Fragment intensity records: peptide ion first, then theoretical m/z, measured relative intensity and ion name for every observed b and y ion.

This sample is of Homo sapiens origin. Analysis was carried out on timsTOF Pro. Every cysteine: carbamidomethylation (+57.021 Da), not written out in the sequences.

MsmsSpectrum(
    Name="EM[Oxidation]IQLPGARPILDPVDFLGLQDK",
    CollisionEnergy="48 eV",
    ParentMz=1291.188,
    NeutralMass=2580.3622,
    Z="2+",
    msms=[
    (277.085, 849, "b(2)"),
    (390.198, 1000, "y(3)"),
    (503.282, 909, "y(4)"),
    (560.304, 409, "y(5)"),
    (673.388, 894, "y(6)"),
    (820.456, 682, "y(7)"),
    (1131.604, 439, "y(10)"),
    (1222.661, 409, "b(11)")
]
)

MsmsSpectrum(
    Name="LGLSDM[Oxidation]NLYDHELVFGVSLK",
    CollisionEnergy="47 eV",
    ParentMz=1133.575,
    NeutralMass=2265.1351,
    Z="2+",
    msms=[
    (347.229, 908, "y(3)"),
    (446.297, 290, "y(4)"),
    (486.256, 592, "b(5)"),
    (503.319, 947, "y(5)"),
    (633.291, 1000, "b(6)"),
    (650.387, 710, "y(6)"),
    (747.334, 145, "b(7)"),
    (749.456, 763, "y(7)"),
    (862.540, 842, "y(8)"),
    (991.582, 132, "y(9)"),
    (1128.641, 710, "y(10)"),
    (1138.509, 329, "b(10)"),
    (1404.610, 303, "b(12)"),
    (1519.816, 553, "y(13)"),
    (1616.762, 474, "b(14)")
]
)

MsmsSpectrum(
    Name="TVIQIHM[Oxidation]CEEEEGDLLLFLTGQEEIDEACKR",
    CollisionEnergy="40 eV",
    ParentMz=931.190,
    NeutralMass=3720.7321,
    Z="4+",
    msms=[
    (314.207, 1000, "b(3)"),
    (442.266, 480, "b(4)"),
    (555.350, 193, "b(5)"),
    (629.284, 753, "b(10)^2+"),
    (663.324, 287, "y(5)"),
    (667.804, 333, "y(11)^2+"),
    (692.409, 527, "b(6)"),
    (693.805, 473, "b(11)^2+"),
    (718.328, 540, "y(12)^2+"),
    (758.326, 153, "b(12)^2+"),
    (774.870, 380, "y(13)^2+"),
    (778.351, 193, "y(6)"),
    (786.837, 387, "b(13)^2+"),
    (844.351, 413, "b(14)^2+"),
    (848.404, 973, "y(14)^2+"),
    (900.893, 327, "b(15)^2+"),
    (904.946, 387, "y(15)^2+"),
    (961.488, 880, "y(16)^2+"),
    (1013.977, 200, "b(17)^2+"),
    (1018.030, 393, "y(17)^2+"),
    (1075.544, 473, "y(18)^2+"),
    (1104.054, 293, "y(19)^2+"),
    (1128.518, 313, "b(9)"),
    (1194.577, 147, "b(20)^2+"),
    (1233.097, 73, "y(21)^2+"),
    (1277.579, 287, "y(10)"),
    (1687.694, 187, "b(14)")
]
)

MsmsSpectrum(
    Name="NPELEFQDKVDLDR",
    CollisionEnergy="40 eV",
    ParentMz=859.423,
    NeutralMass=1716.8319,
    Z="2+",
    msms=[
    (341.146, 221, "b(3)"),
    (403.230, 184, "y(3)"),
    (454.230, 242, "b(4)"),
    (518.257, 311, "y(4)"),
    (583.272, 284, "b(5)"),
    (617.325, 195, "y(5)"),
    (730.341, 174, "b(6)"),
    (858.399, 416, "b(7)"),
    (860.447, 1000, "y(7)"),
    (973.426, 53, "b(8)"),
    (988.506, 121, "y(8)")
]
)

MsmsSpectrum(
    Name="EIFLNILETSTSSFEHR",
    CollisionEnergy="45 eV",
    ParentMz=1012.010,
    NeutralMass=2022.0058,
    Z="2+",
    msms=[
    (390.202, 113, "b(3)"),
    (441.220, 1000, "y(3)"),
    (617.329, 691, "b(5)"),
    (762.353, 340, "y(6)"),
    (1051.480, 619, "y(9)"),
    (1180.523, 217, "y(10)"),
    (1293.607, 608, "y(11)")
]
)

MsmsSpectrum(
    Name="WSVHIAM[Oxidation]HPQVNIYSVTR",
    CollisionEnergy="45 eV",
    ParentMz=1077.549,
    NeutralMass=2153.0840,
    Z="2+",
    msms=[
    (462.267, 320, "y(4)"),
    (510.246, 300, "b(4)"),
    (623.330, 1000, "b(5)"),
    (625.330, 393, "y(5)"),
    (694.367, 480, "b(6)"),
    (738.414, 267, "y(6)"),
    (841.403, 267, "b(7)"),
    (852.457, 187, "y(7)"),
    (978.461, 280, "b(8)"),
    (1079.584, 300, "y(9)"),
    (1176.637, 380, "y(10)"),
    (1313.696, 313, "y(11)"),
    (1531.769, 73, "y(13)")
]
)

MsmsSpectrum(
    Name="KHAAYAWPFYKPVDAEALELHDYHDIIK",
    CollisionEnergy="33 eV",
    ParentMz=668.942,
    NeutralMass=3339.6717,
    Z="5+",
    msms=[
    (260.197, 525, "y(2)"),
    (266.161, 86, "b(2)"),
    (337.198, 381, "b(3)"),
    (373.281, 432, "y(3)"),
    (408.235, 806, "b(4)"),
    (414.711, 561, "b(7)^2+"),
    (463.238, 525, "b(8)^2+"),
    (488.308, 489, "y(4)"),
    (520.762, 439, "y(8)^2+"),
    (571.299, 669, "b(5)"),
    (577.304, 403, "y(9)^2+"),
    (625.367, 281, "y(5)"),
    (641.825, 503, "y(10)^2+"),
    (642.336, 1000, "b(6)"),
    (698.367, 381, "y(11)^2+"),
    (733.886, 345, "y(12)^2+"),
    (780.412, 460, "b(13)^2+"),
    (788.430, 216, "y(6)"),
    (798.407, 446, "y(13)^2+"),
    (828.415, 403, "b(7)"),
    (833.925, 360, "y(14)^2+"),
    (873.444, 338, "b(15)^2+"),
    (891.439, 503, "y(15)^2+"),
    (903.457, 302, "y(7)"),
    (937.965, 309, "b(16)^2+"),
    (940.973, 518, "y(16)^2+"),
    (973.483, 166, "b(17)^2+"),
    (989.499, 655, "y(17)^2+"),
    (1040.516, 166, "y(8)"),
    (1053.547, 403, "y(18)^2+"),
    (1135.079, 417, "y(19)^2+"),
    (1153.600, 590, "y(9)"),
    (1235.600, 367, "b(10)"),
    (1282.643, 194, "y(10)"),
    (1427.193, 72, "b(24)^2+")
]
)

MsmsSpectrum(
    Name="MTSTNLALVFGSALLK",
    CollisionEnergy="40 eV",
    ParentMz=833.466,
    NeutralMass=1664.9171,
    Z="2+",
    msms=[
    (233.095, 398, "b(2)"),
    (373.281, 313, "y(3)"),
    (444.318, 194, "y(4)"),
    (531.350, 189, "y(5)"),
    (535.218, 418, "b(5)"),
    (588.372, 343, "y(6)"),
    (648.302, 144, "b(6)"),
    (719.339, 318, "b(7)"),
    (735.440, 463, "y(7)"),
    (832.423, 224, "b(8)"),
    (834.508, 1000, "y(8)"),
    (931.492, 353, "b(9)"),
    (947.592, 189, "y(9)"),
    (1018.630, 239, "y(10)"),
    (1131.714, 249, "y(11)"),
    (1135.582, 114, "b(11)")
]
)

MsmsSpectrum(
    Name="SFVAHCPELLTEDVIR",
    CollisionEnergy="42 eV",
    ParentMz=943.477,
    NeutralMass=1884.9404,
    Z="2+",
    msms=[
    (235.108, 892, "b(2)"),
    (334.176, 523, "b(3)"),
    (387.271, 1000, "y(3)"),
    (405.213, 861, "b(4)"),
    (542.272, 754, "b(5)"),
    (702.303, 938, "b(6)"),
    (845.473, 154, "y(7)"),
    (958.557, 415, "y(8)"),
    (1154.566, 169, "b(10)"),
    (1184.652, 877, "y(10)"),
    (1344.683, 600, "y(11)")
]
)

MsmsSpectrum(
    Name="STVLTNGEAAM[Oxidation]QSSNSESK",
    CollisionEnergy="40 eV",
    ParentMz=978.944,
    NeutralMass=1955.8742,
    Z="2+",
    msms=[
    (288.155, 596, "b(3)"),
    (363.187, 112, "y(3)"),
    (401.239, 1000, "b(4)"),
    (450.219, 483, "y(4)"),
    (502.287, 416, "b(5)"),
    (651.294, 641, "y(6)"),
    (738.326, 933, "y(7)"),
    (1084.458, 540, "y(10)"),
    (1284.537, 270, "y(12)")
]
)

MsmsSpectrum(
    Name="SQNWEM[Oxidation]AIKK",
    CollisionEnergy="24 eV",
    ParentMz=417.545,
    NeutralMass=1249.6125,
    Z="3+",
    msms=[
    (275.208, 840, "y(2)"),
    (330.141, 750, "b(3)"),
    (388.292, 1000, "y(3)"),
    (459.329, 310, "y(4)"),
    (516.220, 840, "b(4)"),
    (518.268, 990, "y(8)^2+"),
    (606.364, 830, "y(5)"),
    (645.263, 220, "b(5)"),
    (735.407, 800, "y(6)"),
    (921.486, 260, "y(7)")
]
)

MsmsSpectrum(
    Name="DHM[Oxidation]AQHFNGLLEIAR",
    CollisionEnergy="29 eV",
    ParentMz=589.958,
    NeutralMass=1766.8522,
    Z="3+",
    msms=[
    (246.156, 616, "y(2)"),
    (253.093, 435, "b(2)"),
    (359.240, 367, "y(3)"),
    (368.645, 480, "b(6)^2+"),
    (386.240, 520, "y(7)^2+"),
    (400.129, 520, "b(3)"),
    (442.179, 486, "b(7)^2+"),
    (471.166, 475, "b(4)"),
    (488.283, 723, "y(4)"),
    (499.201, 424, "b(8)^2+"),
    (516.795, 373, "y(9)^2+"),
    (527.712, 463, "b(9)^2+"),
    (584.254, 339, "b(10)^2+"),
    (585.325, 362, "y(10)^2+"),
    (599.224, 491, "b(5)"),
    (601.367, 938, "y(5)"),
    (640.796, 305, "b(11)^2+"),
    (649.354, 237, "y(11)^2+"),
    (684.873, 232, "y(12)^2+"),
    (705.317, 401, "b(12)^2+"),
    (714.451, 384, "y(6)"),
    (736.283, 339, "b(6)"),
    (758.390, 1000, "y(13)^2+"),
    (761.859, 587, "b(13)^2+"),
    (771.472, 582, "y(7)"),
    (826.920, 271, "y(14)^2+"),
    (883.352, 147, "b(7)"),
    (885.515, 848, "y(8)"),
    (1032.584, 446, "y(9)"),
    (1054.416, 203, "b(9)"),
    (1167.500, 345, "b(10)")
]
)

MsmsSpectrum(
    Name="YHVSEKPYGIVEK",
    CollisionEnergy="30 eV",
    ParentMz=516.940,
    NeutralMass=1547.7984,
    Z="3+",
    msms=[
    (276.155, 237, "y(2)"),
    (301.130, 924, "b(2)"),
    (375.224, 383, "y(3)"),
    (400.198, 418, "b(3)"),
    (403.226, 361, "y(7)^2+"),
    (421.214, 301, "b(7)^2+"),
    (467.274, 161, "y(8)^2+"),
    (487.230, 168, "b(4)"),
    (488.308, 209, "y(4)"),
    (502.745, 171, "b(8)^2+"),
    (531.256, 323, "b(9)^2+"),
    (545.329, 652, "y(5)"),
    (575.311, 459, "y(10)^2+"),
    (587.798, 155, "b(10)^2+"),
    (616.273, 244, "b(5)"),
    (624.845, 370, "y(11)^2+"),
    (637.332, 32, "b(11)^2+"),
    (693.375, 304, "y(12)^2+"),
    (708.393, 165, "y(6)"),
    (744.367, 240, "b(6)"),
    (805.445, 1000, "y(7)"),
    (933.540, 180, "y(8)"),
    (1004.484, 161, "b(8)"),
    (1061.505, 111, "b(9)"),
    (1062.583, 152, "y(9)"),
    (1149.615, 190, "y(10)"),
    (1174.589, 70, "b(10)")
]
)

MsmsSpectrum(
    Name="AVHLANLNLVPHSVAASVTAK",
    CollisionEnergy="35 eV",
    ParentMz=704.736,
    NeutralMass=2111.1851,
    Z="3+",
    msms=[
    (308.172, 791, "b(3)"),
    (319.198, 573, "y(3)"),
    (417.235, 411, "b(8)^2+"),
    (418.266, 573, "y(4)"),
    (421.256, 1000, "b(4)"),
    (473.777, 693, "b(9)^2+"),
    (485.769, 500, "y(10)^2+"),
    (492.293, 621, "b(5)"),
    (505.298, 419, "y(5)"),
    (534.296, 564, "y(11)^2+"),
    (571.838, 548, "b(11)^2+"),
    (576.335, 226, "y(6)"),
    (583.830, 548, "y(12)^2+"),
    (606.336, 323, "b(6)"),
    (647.372, 194, "y(7)"),
    (683.883, 637, "b(13)^2+"),
    (697.394, 532, "y(14)^2+"),
    (719.420, 452, "b(7)"),
    (746.441, 347, "y(8)"),
    (753.936, 258, "y(15)^2+"),
    (810.957, 702, "y(16)^2+"),
    (833.463, 387, "b(8)"),
    (833.473, 605, "y(9)"),
    (847.970, 597, "b(17)^2+"),
    (903.018, 686, "y(18)^2+"),
    (946.547, 709, "b(9)"),
    (948.029, 97, "b(19)^2+"),
    (970.532, 532, "y(10)"),
    (971.547, 548, "y(19)^2+"),
    (1045.615, 452, "b(10)"),
    (1067.584, 339, "y(11)"),
    (1166.653, 476, "y(12)")
]
)